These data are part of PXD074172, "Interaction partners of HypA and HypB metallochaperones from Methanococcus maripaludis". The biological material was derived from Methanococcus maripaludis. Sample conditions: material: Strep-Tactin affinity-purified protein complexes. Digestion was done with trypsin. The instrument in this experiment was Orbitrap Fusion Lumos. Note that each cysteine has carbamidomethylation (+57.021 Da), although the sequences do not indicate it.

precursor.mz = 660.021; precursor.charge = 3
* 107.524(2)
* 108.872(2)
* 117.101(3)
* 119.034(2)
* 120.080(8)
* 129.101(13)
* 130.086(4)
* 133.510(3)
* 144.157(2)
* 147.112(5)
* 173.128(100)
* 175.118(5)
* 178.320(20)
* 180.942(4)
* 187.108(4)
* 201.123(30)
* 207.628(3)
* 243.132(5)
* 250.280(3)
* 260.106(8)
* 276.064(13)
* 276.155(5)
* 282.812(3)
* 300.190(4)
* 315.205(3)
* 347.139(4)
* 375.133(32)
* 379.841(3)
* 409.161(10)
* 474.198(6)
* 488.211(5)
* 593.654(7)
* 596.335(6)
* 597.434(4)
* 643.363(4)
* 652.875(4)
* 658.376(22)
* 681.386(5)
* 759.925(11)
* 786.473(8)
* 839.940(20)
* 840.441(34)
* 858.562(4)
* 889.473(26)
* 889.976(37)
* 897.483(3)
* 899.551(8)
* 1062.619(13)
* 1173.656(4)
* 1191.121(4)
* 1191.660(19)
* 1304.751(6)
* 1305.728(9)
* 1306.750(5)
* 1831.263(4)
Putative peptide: SIVCDVIEYLKPLATEK
Probability: 99%
Modifications: only the fixed ones | Formula: C89H148N20O28S | Calculated monoisotopic mass: 1977.0493 Da | Bond coverage: 11 of 16 | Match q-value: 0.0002 | Organism: Methanococcus maripaludis | Stretches of unproven order: S1-I2, D5-V6, P12-T15
Peaks accounted for: 129.101 [y1-18], 130.086 [y1-17], 147.112 [y1], 173.128 [a2], 201.123 [b2], 243.132 [IE internal], 260.106 [VC internal], 276.064 [CD internal], 276.155 [y2], 300.190 [b3], 375.133 [VCD internal], 474.198 [VCDV internal], 596.335 [y10^2+], 652.875 [y11^2+], 658.376 [y6], 759.925 [y13^2+], 786.473 [y7], 839.940 [y14^2+], 840.441 [y14^2+ isotope], 889.473 [y15^2+], 889.976 [y15^2+ isotope], 899.551 [y8], 1062.619 [y9], 1173.656 [y10-18], 1191.660 [y10], 1304.751 [y11]